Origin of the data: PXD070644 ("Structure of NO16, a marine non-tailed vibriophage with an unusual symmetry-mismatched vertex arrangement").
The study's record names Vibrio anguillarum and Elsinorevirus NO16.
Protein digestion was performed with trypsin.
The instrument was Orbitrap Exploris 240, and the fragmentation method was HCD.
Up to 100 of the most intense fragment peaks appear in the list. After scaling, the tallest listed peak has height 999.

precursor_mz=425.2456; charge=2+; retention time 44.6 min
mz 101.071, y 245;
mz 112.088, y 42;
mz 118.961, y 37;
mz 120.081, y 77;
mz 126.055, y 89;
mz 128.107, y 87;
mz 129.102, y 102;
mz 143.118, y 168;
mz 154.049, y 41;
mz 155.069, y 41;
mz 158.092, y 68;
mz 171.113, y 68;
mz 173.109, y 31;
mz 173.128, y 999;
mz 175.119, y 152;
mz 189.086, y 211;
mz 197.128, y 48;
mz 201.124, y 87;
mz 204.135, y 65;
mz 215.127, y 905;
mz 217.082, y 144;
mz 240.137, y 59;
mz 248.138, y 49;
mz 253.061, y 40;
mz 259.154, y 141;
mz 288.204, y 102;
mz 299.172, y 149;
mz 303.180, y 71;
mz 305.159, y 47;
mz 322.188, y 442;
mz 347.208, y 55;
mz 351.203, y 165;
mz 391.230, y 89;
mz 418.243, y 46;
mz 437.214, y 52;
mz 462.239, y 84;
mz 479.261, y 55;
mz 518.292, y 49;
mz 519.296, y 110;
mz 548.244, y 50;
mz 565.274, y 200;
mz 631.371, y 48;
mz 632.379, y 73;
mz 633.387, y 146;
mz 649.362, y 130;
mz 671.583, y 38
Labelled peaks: 204.135 = y2, 351.203 = y3, 479.261 = y4, 240.137 = y4++, 649.362 = y6, 201.124 = b2, 129.102 = y1-H2O, 462.239 = y4-NH3, 173.128 = a2, 299.172 = int(AVQ), 101.071 = imm. Q, 120.081 = imm. F
Matches:
1) TVAVQFGK | 0.60